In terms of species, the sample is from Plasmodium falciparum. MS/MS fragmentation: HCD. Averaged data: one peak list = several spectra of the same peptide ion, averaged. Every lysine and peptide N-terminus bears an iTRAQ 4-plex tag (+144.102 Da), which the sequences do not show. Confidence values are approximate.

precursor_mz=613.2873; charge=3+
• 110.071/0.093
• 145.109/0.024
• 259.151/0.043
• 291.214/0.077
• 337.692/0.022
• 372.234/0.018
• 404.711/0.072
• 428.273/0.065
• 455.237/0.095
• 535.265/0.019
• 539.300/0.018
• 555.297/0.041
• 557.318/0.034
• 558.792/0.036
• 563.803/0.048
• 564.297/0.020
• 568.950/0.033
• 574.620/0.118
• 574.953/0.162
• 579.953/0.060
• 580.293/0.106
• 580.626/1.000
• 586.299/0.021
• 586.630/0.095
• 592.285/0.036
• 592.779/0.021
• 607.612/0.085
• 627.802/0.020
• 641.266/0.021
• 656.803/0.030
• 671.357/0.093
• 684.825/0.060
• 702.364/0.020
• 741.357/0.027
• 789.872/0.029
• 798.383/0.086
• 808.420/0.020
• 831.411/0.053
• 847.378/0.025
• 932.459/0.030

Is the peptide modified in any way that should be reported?
Yes, specifically phosphorylation on S4.

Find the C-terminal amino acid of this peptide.
Lysine [K].

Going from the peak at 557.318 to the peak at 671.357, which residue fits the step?
A gap of 114.039 fits asparagine (N), residue mass 114.043.

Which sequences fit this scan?
NINS[Phospho]FETHNEHK
Conf.: 99%

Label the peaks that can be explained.
110.071 (immonium H), 145.109 (whole tag), 259.151 (b1), 291.214 (y1), 372.234 (b2), 404.711 (y5++), 428.273 (y2), 455.237 (y6++), 535.265 (b8-H3PO4++), 539.300 (y3-H2O), 555.297 (b4-H3PO4), 557.318 (y3), 580.626 (precursor-H3PO4+++), 592.285 (b9-H3PO4++), 592.779 (b9-H3PO4++ M+1), 607.612 (precursor-NH3+++), 627.802 (y9-H3PO4++), 641.266 (b9++), 656.803 (b10-H3PO4++), 671.357 (y4), 684.825 (y10-H3PO4++), 702.364 (b5-H3PO4), 741.357 (y11-H3PO4++), 808.420 (y5), 831.411 (b6-H3PO4), 932.459 (b7-H3PO4)